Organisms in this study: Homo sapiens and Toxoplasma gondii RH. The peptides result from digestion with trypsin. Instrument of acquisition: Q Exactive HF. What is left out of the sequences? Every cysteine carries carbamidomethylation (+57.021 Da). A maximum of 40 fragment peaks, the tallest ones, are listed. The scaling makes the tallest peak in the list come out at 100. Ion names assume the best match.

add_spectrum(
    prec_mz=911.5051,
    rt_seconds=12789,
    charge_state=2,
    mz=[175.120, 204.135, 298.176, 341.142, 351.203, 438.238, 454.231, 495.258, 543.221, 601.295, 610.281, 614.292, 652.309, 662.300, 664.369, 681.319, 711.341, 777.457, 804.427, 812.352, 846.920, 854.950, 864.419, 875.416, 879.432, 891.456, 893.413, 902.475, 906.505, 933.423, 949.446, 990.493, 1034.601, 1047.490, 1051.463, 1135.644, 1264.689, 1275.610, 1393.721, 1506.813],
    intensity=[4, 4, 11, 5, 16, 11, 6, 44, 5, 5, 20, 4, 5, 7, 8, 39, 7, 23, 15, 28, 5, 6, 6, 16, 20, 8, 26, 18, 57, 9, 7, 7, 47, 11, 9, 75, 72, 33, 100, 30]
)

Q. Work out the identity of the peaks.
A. y1+ (175.120), b3-H2O+ (298.176), y5+ (664.369), y6+ (777.457), y13++ (804.427), y14++ (854.950), y7+ (906.505), y8+ (1034.601), y9+ (1135.644), y10+ (1264.689), y11+ (1393.721), y12+ (1506.813)

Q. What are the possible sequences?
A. {"LTTLEETKELTQIFR": "99%"}

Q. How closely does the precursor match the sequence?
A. Since the calculated m/z is 911.5015, the error works out to +4.0 ppm.

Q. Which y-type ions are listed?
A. y1, y5, y6, y7, y8, y9, y10, y11, y12, y13 and y14.

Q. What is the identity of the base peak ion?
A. The signal at m/z 1393.721 is annotated y11+: the last 11 residues (EETKELTQIFR), charge 1+.